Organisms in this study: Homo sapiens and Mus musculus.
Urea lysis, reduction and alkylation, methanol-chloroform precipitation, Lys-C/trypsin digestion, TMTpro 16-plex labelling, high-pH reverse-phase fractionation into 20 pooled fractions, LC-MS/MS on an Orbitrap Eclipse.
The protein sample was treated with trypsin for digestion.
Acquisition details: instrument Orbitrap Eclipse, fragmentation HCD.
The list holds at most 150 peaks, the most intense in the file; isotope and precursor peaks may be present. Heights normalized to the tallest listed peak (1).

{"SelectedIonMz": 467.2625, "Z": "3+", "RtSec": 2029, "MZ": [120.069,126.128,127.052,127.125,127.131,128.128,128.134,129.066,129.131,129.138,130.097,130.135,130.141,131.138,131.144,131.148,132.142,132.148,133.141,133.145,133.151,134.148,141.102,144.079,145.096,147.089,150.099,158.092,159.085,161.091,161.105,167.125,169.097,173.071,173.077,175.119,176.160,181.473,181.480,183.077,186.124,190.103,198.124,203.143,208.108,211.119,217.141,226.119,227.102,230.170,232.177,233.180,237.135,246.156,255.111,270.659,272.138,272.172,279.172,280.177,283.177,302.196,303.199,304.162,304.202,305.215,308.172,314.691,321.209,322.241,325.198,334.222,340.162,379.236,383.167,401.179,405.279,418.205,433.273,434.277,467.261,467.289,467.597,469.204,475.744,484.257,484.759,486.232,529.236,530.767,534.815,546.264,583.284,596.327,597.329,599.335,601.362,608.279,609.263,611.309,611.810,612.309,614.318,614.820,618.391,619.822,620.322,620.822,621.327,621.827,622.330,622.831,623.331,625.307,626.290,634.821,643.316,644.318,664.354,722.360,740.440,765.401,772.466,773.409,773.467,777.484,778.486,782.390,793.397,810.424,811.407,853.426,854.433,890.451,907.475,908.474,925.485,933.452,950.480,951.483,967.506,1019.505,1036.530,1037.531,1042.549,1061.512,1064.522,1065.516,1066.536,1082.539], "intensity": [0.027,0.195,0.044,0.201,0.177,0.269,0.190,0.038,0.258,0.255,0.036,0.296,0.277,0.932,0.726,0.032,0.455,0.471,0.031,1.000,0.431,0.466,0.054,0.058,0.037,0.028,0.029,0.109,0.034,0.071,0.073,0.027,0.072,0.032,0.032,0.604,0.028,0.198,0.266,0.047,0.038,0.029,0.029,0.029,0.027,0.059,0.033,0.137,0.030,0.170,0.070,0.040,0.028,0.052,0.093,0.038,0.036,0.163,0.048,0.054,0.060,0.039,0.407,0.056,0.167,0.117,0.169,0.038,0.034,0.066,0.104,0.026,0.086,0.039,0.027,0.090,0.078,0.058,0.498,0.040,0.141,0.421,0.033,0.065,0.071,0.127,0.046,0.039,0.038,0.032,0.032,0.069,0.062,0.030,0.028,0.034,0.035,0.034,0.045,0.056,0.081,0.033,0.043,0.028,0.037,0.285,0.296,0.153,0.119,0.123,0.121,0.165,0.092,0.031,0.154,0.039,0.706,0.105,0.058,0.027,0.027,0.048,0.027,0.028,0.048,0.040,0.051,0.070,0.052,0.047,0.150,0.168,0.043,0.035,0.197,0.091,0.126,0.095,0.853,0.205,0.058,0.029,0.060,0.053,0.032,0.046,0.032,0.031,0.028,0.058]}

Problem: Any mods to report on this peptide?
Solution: Yes. Reportable: a TMTpro tag on the N-terminus.

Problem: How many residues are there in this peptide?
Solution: Peptide length = 9 residues.

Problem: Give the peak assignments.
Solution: reporter at 126.128, reporter at 127.125, reporter at 127.131, reporter at 128.128, reporter at 128.134, reporter at 129.131, reporter at 129.138, reporter at 130.135, reporter at 130.141, reporter at 131.138, reporter at 131.144, reporter at 131.148, reporter at 132.142, reporter at 132.148, reporter at 133.141, reporter at 133.145, reporter at 133.151, reporter at 134.148, y1-NH3 at 158.092, y1 at 175.119, y2 at 304.162, intact tag at 305.215, internal PAR at 325.198, internal PQN at 340.162, b4 2+ at 379.236, y3-NH3 at 401.179, a1 at 405.279, y3 at 418.205, b1 at 433.273, b1 iso1 at 434.277, p 3+ at 467.261, p 3+ iso1 at 467.597, internal PQNE at 469.204, y8-NH3 2+ at 475.744, y8 2+ at 484.257, y8 2+ iso1 at 484.759, y4-NH3 at 529.236, y4 at 546.264, b3 at 601.362, y5-H2O at 625.307, y5-NH3 at 626.290, y5 at 643.316, y5 iso1 at 644.318, internal PARPQN at 664.354, b4-NH3 at 740.440, y6-NH3 at 782.390, y7-NH3 at 853.426, y7-NH3 iso1 at 854.433, y8-NH3 at 950.480, y8-NH3 iso1 at 951.483, y8 at 967.506

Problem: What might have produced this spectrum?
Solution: [+304.2071]-QPARPQNER
ID confidence: almost certain

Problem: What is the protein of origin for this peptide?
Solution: Phosphofurin acidic cluster sorting protein 2 (Pacs2, Q3V3Q7, Mus musculus), residues 413 to 421.

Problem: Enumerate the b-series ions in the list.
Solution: b1, b3 and b4.